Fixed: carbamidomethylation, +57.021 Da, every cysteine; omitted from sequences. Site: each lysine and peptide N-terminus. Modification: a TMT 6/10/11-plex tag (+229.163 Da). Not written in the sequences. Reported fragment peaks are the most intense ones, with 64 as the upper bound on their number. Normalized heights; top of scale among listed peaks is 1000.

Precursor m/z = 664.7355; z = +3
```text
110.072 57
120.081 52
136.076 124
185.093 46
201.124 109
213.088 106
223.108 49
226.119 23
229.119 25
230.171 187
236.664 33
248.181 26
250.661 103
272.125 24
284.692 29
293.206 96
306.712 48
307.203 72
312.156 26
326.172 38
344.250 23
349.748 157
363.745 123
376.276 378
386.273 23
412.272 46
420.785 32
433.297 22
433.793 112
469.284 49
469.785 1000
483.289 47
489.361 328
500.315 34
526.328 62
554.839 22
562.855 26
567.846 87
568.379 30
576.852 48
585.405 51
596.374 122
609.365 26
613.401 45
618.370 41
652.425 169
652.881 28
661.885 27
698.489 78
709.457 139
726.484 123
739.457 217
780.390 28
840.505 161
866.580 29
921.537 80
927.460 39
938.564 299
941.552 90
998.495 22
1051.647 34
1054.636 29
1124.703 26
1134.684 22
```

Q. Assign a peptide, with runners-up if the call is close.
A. RNILPN[Deamidated]ITTSYLK
How sure: confident, 99%

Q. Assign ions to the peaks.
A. imm. Y (136.076); int PN[Deamidated]-CO (185.093); int N[Deamidated]I-CO (201.124); int PN[Deamidated] (213.088); int N[Deamidated]I (229.119); tag ion (230.171); b2++ (250.661); b3++ (307.203); int LPN[Deamidated] (326.172); b4++ (363.745); y1 (376.276); b1 (386.273); b5++ (412.272); b6++ (469.785); b2-NH3 (483.289); y2 (489.361); b2 (500.315); b7++ (526.328); b8-H2O++ (567.846); b8++ (576.852); a3 (585.405); b3-NH3 (596.374); b3 (613.401); b9-H2O++ (618.370); y3 (652.425); b10-H2O++ (661.885); a4 (698.489); b4-NH3 (709.457); b4 (726.484); y4 (739.457); y5 (840.505); b6-NH3 (921.537); b6 (938.564); y6 (941.552); b7 (1051.647); y7 (1054.636); b8-H2O (1134.684)

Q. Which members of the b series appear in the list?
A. b1, b2, b3, b4, b5, b6, b7 and b8.

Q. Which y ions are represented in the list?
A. y1, y2, y3, y4, y5, y6 and y7.